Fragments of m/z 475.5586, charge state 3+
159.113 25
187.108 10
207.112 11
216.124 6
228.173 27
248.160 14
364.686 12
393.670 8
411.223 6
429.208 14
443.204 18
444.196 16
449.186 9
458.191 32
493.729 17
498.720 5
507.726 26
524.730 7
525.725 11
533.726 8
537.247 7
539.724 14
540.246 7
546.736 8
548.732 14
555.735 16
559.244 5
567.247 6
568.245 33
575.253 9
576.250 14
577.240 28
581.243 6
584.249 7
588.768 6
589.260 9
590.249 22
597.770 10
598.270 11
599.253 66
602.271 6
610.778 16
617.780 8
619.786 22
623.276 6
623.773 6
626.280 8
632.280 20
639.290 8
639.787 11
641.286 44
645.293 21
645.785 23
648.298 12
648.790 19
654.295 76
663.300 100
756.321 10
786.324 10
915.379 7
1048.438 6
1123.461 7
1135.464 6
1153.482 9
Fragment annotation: nothing assigned
Proposed peptide: no confident match

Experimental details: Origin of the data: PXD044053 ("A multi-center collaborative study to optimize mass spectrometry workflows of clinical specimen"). Source species: Homo sapiens. Peptides were produced with trypsin as the protease. Tandem mass spectra were obtained by HCD.